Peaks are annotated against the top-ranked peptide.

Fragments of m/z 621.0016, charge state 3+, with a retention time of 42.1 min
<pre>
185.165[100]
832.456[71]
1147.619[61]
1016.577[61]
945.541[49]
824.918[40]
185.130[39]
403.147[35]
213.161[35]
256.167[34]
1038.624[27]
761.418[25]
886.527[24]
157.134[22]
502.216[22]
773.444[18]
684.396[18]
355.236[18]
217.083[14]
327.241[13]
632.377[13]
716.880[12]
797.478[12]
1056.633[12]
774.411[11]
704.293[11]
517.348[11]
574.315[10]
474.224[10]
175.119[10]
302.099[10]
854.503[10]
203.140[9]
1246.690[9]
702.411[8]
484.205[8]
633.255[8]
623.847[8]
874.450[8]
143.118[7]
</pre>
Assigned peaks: 175.119 y1, 517.348 y4, 632.377 y5, 761.418 y6, 832.456 y7, 945.541 y8, 1016.577 y9, 1147.619 y10, 574.315 y10(2+), 1246.690 y11, 623.847 y11(2+), 716.880 y13(2+), 824.918 y15(2+), 874.450 y16(2+), 213.161 b2, 185.165 a2, 217.083 internal TD, 302.099 internal DAD, 403.147 internal TDAD
Matches:
1) IVTDADVMAIAEDITKR, probability 99%
Precursor error: +9.0 ppm
Intensity explained: 63%
Protein match: 2-isopropylmalate synthase (leuA, Q6LYC8)
Likely interfering peptide: IAAVLAKIEELA (2+, m/z 620.88): 185.130 b2, 203.140 y2, 256.167 b3, 355.236 b4, 702.411 y6, 773.444 y7, 886.527 y8, 1038.624 b10, 1056.633 y10

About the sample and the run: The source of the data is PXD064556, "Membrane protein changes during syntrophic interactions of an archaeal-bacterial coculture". The study's record names Nitratidesulfovibrio vulgaris str. Hildenborough and Methanococcus maripaludis S2. The proteins underwent trypsin digestion. Measured on Orbitrap Exploris 480 (HCD).